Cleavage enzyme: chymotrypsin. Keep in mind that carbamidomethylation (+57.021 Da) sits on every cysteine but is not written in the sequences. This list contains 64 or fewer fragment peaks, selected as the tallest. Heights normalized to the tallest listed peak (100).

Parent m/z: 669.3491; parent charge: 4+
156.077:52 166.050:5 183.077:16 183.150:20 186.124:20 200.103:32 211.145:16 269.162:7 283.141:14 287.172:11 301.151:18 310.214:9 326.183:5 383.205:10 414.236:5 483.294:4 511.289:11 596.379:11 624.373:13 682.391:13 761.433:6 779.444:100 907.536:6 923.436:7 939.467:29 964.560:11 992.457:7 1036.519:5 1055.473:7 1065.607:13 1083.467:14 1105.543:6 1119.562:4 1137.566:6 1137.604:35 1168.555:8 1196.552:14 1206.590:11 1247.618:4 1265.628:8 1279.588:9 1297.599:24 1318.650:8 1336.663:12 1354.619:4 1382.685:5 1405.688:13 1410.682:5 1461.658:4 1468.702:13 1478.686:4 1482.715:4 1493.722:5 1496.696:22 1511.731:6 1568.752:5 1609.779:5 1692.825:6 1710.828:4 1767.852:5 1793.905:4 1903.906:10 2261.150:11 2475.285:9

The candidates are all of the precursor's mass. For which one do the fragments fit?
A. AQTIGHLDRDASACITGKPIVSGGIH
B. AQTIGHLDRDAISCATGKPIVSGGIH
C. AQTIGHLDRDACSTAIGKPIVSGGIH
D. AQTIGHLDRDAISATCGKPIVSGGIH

AQTIGHLDRDASACITGKPIVSGGIH, choice A.

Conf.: confident, 99%
Assignments: y1 156.077 | b2-NH3 183.077 | int(PI-CO) 183.150 | int(GK) 186.124 | b2 200.103 | int(PI) 211.145 | y2 269.162 | b3-H2O 283.141 | int(TGK) 287.172 | b3 301.151 | int(PIV) 310.214 | y3 326.183 | y4 383.205 | b4 414.236 | int(PIVSGG) 511.289 | y7 682.391 | y8-H2O 761.433 | y8 779.444 | y9 907.536 | b18-H2O++ 939.467 | y10 964.560 | y11 1065.607 | b12-H2O 1247.618 | b12 1265.628 | b13-H2O 1318.650 | b13 1336.663 | a14 1468.702 | b14-H2O 1478.686 | b14 1496.696 | b15 1609.779 | b16-H2O 1692.825 | b16 1710.828 | b17 1767.852 | y22 2261.150 | y24 2475.285